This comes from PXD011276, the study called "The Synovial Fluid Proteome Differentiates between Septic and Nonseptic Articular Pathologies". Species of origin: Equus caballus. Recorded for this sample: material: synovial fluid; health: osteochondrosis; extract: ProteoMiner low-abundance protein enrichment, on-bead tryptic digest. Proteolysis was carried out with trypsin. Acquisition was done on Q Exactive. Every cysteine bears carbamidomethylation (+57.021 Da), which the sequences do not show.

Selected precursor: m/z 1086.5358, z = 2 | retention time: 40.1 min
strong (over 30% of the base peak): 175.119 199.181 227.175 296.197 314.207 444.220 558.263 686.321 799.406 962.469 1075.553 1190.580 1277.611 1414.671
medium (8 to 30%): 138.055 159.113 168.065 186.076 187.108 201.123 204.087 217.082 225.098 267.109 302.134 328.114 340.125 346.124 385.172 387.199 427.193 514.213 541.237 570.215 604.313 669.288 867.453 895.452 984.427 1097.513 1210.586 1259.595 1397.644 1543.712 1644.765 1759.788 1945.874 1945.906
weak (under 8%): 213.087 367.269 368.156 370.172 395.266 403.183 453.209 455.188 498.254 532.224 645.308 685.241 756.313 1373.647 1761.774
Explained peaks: 175.12 y1, 387.20 y3, 444.22 y4, 558.26 y5, 686.32 y6, 799.41 y7, 962.47 y8, 1075.55 y9, 1190.58 y10, 1277.61 y11, 1414.67 y12, 1543.71 y13, 1644.77 y14, 1759.79 y15, 1945.87 y17, 227.18 b2, 314.21 b3, 895.45 b8, 1097.51 b10, 1210.59 b11, 1373.65 b12, 370.17 y3-NH3, 427.19 y4-NH3, 541.24 y5-NH3, 669.29 y6-NH3, 1259.60 y11-H2O, 1397.64 y12-NH3, 296.20 b3-H2O, 395.27 b4-H2O, 199.18 a2, 867.45 a8, 159.11 internal SV-CO, 187.11 internal SV, 201.12 internal IS, 213.09 internal PD, 217.08 internal DT, 225.10 internal HS, 267.11 internal EH, 302.13 internal SVD, 328.11 internal DTE-H2O, 340.13 internal HSD, 346.12 internal DTE, 368.16 internal TEH, 403.18 internal SVDT, 453.21 internal HSDI, 455.19 internal TEHS
Rank 1: LISVDTEHSDIYLQNGPDR (prob. 99%)
Mods: none
Molecular formula: C93H146N26O34
Calculated mass: 2171.0495 Da
Error: +3.5 ppm
Source protein: Ceruloplasmin (CP, F6PQ46)
Taxon: Equus caballus
Measured neutral mass: 2171.057 Da